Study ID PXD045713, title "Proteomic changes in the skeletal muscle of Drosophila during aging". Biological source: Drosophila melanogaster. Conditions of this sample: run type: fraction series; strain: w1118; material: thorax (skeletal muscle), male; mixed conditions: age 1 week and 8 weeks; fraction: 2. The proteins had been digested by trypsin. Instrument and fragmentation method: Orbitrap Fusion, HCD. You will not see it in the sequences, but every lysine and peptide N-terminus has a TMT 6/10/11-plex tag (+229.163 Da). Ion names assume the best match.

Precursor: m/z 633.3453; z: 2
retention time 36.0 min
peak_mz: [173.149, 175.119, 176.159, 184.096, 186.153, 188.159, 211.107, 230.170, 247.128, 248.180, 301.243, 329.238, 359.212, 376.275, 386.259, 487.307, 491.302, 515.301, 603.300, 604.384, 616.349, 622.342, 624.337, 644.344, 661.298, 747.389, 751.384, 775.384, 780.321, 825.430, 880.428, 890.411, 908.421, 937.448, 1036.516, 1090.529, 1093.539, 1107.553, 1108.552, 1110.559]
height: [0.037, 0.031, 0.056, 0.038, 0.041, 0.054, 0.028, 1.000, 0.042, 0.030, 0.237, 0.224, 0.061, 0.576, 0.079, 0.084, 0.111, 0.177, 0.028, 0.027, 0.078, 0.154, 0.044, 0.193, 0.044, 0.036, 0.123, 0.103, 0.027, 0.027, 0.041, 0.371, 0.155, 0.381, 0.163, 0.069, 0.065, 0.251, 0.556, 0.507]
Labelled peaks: whole tag at 230.170; a(1) at 301.243; b(1) at 329.238; y(1) at 376.275; b(2) at 386.259; a(3) at 487.307; y(2) at 491.302; b(3) at 515.301; a(4) at 616.349; y(3) at 622.342; parent-18^2 at 624.337; b(4) at 644.344; a(5) at 747.389; y(4) at 751.384; b(5) at 775.384; y(5) at 880.428; b(6) at 890.411; y(6) at 937.448
Plausible peptides:
1. VGEEMDK (prob. 0.99)
Modifications: only the fixed ones; Elemental formula: C48[13C]8H94N10[15N]2O18S; Calculated mass: 1264.6739 Da; Bonds covered: 6 of 6; Source protein: Probable cytochrome P450 6a17 (Cyp6a17, Q9V770)